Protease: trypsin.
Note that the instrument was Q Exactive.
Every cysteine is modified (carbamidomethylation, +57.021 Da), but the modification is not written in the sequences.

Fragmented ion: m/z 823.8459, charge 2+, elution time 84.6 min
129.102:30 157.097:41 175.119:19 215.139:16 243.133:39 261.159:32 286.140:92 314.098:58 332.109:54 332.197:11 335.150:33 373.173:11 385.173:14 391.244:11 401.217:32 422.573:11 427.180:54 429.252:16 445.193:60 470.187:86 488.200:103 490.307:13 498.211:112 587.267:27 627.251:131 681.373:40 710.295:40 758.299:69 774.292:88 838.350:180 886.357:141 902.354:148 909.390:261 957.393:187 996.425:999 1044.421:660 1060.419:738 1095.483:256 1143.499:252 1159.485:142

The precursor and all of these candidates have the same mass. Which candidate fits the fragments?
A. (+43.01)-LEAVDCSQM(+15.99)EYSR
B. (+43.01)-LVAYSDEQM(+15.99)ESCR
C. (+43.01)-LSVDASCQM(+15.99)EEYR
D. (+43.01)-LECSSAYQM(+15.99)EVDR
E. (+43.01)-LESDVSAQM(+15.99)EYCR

E, (+43.01)-LESDVSAQM(+15.99)EYCR.

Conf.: 90%
Peak assignments: 996.425 -> y8-CH4SO; 1060.419 -> y8; 909.390 -> y7-CH4SO; 1095.483 -> y9-CH4SO; 838.350 -> y6-CH4SO; 902.354 -> y6; 1159.485 -> y9; 627.251 -> y4; 498.211 -> y3; 488.200 -> b4; 286.140 -> b2; 774.292 -> y5; 470.187 -> b4-H2O; 314.098 -> int. ESD-H2O; 332.109 -> int. ESD; 157.097 -> b1; 710.295 -> y5-CH4SO; 335.150 -> y2; 129.102 -> a1; 587.267 -> b5; 175.119 -> y1; 373.173 -> b3